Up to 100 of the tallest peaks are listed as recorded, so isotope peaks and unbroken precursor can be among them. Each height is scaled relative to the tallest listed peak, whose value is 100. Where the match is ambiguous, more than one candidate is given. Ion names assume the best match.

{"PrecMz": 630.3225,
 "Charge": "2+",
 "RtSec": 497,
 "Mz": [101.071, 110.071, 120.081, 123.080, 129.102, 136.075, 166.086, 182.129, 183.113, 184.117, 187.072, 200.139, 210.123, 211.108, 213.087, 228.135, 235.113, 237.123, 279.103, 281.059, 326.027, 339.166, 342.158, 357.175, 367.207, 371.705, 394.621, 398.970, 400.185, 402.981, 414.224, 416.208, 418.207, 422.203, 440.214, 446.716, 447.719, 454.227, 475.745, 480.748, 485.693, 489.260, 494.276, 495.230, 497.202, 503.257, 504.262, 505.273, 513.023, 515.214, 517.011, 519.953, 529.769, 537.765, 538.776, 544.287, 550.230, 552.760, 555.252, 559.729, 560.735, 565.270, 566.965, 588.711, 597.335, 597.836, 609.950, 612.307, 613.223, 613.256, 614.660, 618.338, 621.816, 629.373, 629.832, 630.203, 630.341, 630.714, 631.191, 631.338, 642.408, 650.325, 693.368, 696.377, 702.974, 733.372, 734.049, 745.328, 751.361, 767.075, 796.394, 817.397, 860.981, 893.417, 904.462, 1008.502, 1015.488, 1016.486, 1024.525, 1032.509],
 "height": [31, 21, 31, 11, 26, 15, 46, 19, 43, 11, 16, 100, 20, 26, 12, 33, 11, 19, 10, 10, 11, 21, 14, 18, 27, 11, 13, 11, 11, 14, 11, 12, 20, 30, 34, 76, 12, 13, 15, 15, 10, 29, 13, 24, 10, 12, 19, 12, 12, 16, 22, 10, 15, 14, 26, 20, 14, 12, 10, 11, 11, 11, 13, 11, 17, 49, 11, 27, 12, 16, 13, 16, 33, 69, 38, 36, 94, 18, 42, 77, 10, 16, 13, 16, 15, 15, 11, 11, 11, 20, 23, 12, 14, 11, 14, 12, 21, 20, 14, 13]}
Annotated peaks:
- 166.09: y1
- 237.12: y2
- 544.29: y5
- 1032.51: y10
- 228.14: b2
- 1015.49: y10-NH3
- 210.12: b2-H2O
- 211.11: b2-NH3
- 339.17: b3-NH3
- 440.21: b4-NH3
- 418.21: b8-H2O^2+
- 893.42: b9-NH3
- 446.72: b9-H2O^2+
- 503.26: b10-H2O^2+
- 538.78: b11-H2O^2+
- 101.07: a1
- 200.14: a2
- 621.82: precursor-NH3^2+
- 110.07: immonium H
- 120.08: immonium F
- 1016.49: y10-NH3 13C
Suggested sequence: QVQTATSHGIAF [0.80]; else something else [0.20]
Precursor neutral mass: 1258.630 Da

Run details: Taxon: Drosophila melanogaster. Recorded for this sample: material: cells. Digestion was done with trypsin. Peptides were fragmented with HCD and the spectra were recorded on Q Exactive HF.